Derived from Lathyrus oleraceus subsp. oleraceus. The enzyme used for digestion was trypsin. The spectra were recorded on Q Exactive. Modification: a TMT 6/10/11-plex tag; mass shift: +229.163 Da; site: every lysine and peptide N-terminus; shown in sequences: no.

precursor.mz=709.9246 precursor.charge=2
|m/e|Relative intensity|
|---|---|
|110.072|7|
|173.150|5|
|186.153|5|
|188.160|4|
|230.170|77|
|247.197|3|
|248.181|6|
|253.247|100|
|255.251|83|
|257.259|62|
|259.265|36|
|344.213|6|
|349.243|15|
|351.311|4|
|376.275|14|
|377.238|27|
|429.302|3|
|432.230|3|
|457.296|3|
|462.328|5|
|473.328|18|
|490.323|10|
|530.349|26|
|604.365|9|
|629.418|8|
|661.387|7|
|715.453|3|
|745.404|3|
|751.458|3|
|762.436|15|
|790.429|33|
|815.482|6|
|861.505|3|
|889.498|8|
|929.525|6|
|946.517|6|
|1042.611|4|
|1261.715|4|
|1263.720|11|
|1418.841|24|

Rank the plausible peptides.
FLNGEVGPK
Chance of being right: 0.99
Also possible: -

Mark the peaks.
376.28 y1, 473.33 y2, 530.35 y3, 629.42 y4, 815.48 y6, 929.53 y7, 1042.61 y8, 377.24 b1, 490.32 b2, 604.37 b3, 661.39 b4, 790.43 b5, 889.50 b6, 946.52 b7, 349.24 a1, 462.33 a2, 762.44 a5, 861.51 a6, 1418.84 precursor, 230.17 whole tag

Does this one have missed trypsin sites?
Zero missed sites.

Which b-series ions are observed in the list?
b1, b2, b3, b4, b5, b6 and b7.

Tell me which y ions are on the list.
y1, y2, y3, y4, y6, y7 and y8.